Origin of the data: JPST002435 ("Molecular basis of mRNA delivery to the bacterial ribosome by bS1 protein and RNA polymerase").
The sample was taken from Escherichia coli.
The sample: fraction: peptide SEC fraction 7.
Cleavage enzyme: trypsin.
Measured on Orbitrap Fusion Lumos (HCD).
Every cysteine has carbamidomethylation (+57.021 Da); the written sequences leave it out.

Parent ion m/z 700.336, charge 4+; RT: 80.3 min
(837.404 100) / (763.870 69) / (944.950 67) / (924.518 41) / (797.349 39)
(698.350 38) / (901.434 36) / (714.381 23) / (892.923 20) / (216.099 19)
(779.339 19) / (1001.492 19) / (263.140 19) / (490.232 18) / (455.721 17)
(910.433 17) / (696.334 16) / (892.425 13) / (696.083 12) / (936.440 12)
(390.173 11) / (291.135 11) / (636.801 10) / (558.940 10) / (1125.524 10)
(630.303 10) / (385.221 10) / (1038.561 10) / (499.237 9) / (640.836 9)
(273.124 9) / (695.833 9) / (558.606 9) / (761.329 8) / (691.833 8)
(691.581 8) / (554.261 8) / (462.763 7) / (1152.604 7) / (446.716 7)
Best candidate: E[+14.0157]FFGSSQLSQFMDQNNPLSEITHK (prob. 85%); alternatively other (prob. 15%)
PTMs: methylation on E1
Theoretical neutral mass: 2797.3017 Da
Protein's organism: Escherichia coli
Measured neutral mass: 2797.315 Da
Residues the ladder does not order: E1-F2, F3-Q7, P17-L18, S19-I21, T22-K24
Interpreted peaks: internal-SQ = 216.10; a2 = 263.14; b2-H2O = 273.12; b2 = 291.14; y3 = 385.22; y8²⁺ = 462.76; y14³⁺ = 558.61; y14³⁺ isotope = 558.94; y16³⁺ = 630.30; y11²⁺ = 640.84; precursor-H2O⁴⁺ = 695.83; precursor-NH3⁴⁺ = 696.08; precursor-NH3⁴⁺ isotope = 696.33; y12²⁺ = 698.35; y6 = 714.38; y13²⁺ = 763.87; b7-H2O = 779.34; b7 = 797.35; y14²⁺ = 837.40; b8-H2O = 892.43; y15-NH3²⁺ = 892.92; y15²⁺ = 901.43; b8 = 910.43; y8 = 924.52; y16-NH3²⁺ = 936.44; y16²⁺ = 944.95; y17²⁺ = 1001.49; y9 = 1038.56; b10 = 1125.52; y10 = 1152.60